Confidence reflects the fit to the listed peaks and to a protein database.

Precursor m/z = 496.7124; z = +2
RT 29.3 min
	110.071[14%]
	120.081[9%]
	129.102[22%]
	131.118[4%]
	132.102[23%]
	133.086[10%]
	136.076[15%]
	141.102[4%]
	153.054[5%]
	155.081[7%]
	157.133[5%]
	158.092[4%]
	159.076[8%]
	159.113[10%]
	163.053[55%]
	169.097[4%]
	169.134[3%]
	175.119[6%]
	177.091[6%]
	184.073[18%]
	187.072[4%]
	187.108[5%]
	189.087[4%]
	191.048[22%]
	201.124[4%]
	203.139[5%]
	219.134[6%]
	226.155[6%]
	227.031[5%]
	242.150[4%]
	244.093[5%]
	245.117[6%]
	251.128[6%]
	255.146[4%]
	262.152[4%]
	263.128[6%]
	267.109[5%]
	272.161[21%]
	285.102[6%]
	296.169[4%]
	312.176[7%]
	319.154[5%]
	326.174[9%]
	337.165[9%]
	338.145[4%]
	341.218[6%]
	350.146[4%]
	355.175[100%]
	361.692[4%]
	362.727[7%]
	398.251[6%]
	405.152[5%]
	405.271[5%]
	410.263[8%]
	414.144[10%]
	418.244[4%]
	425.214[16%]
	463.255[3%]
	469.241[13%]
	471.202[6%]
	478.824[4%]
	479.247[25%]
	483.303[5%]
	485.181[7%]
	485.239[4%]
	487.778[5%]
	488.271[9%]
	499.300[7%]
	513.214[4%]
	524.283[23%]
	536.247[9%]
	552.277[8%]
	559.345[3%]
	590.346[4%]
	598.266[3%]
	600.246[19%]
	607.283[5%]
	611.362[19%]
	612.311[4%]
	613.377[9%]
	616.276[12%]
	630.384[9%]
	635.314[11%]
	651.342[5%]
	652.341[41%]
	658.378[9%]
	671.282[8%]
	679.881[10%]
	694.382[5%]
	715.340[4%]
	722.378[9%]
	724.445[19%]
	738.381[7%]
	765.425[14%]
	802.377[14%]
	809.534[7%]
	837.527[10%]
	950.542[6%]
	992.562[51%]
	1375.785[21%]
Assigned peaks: 110.071 (immonium H), 132.102 (y1), 163.053 (a2), 191.048 (b2), 203.139 (y2), 469.241 (y4), 552.277 (y5-CH4SO), 598.266 (y5-H2O), 616.276 (y5), 651.342 (y6-CH4SO), 715.340 (y6), 738.381 (y7-CH4SO), 802.377 (y7)
Peptide matches:
1. SCSVM[Oxidation]HEAL, very high
Mods: oxidation on M5; Elemental formula: C39H65N11O15S2; Theoretical neutral mass: 991.4103 Da; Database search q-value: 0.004; Precursor neutral mass: 991.410 Da; Order not fixed by the main ion series: S1-C2, H6-E7
Probably mixed in: IQRTPKIQVYSR/3 at m/z 496.96, with 175.119 (y1), 242.150 (b2), 262.152 (y2), 398.251 (b3), 425.214 (y3), 499.300 (b4), 524.283 (y4), 652.341 (y5), 724.445 (b6), 765.425 (y6), 837.527 (b7), 1375.785 (y11)

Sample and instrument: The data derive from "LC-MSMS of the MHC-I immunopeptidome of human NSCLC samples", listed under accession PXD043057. Origin (species): Homo sapiens. Sample conditions: material: lung tumor tissue; clinical group: non-small cell lung carcinoma; extract: MHC class I immunoprecipitation (W6/32), eluted peptides. These are peptides measured without any protease digest. Instrument: orbitrap.